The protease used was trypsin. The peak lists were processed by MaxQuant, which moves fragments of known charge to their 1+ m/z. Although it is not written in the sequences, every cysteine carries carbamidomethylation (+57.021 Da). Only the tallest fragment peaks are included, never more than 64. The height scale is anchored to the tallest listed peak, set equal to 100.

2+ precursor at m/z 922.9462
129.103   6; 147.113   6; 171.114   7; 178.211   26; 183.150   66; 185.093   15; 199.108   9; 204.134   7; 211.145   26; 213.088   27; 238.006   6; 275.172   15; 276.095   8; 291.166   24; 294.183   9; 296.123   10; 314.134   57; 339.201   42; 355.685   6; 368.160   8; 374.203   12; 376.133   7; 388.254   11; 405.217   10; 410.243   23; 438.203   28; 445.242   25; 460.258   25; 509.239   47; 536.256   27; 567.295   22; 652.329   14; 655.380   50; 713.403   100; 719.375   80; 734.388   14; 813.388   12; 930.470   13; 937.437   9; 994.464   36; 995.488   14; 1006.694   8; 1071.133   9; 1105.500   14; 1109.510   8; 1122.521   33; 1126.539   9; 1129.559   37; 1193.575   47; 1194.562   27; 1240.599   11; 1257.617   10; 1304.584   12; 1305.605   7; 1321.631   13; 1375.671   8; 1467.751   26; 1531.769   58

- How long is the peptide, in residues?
  17 residues.

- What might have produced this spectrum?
  - DPTPIQAQGW[Dioxidation]PIAM[Oxidation]SGK, probability 90%

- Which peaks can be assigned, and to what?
  147.113 → y1
204.134 → y2
291.166 → y3
438.203 → y4
509.239 → y5
719.375 → y7
937.437 → y8
994.464 → y9
1122.521 → y10
1193.575 → y11
1321.631 → y12
1531.769 → y14
213.088 → b2
314.134 → b3
652.329 → b6
129.103 → y1-H2O
374.203 → y4-CH4SO
445.242 → y5-CH4SO
655.380 → y7-CH4SO
930.470 → y9-CH4SO
1105.500 → y10-NH3
1129.559 → y11-CH4SO
1257.617 → y12-CH4SO
1304.584 → y12-NH3
1467.751 → y14-CH4SO
296.123 → b3-H2O
185.093 → a2
171.114 → PT-CO internal
183.150 → PI-CO internal
199.108 → PT internal
211.145 → PI internal
276.095 → GW[Dioxidation] internal
339.201 → PIQ internal
410.243 → PIQA internal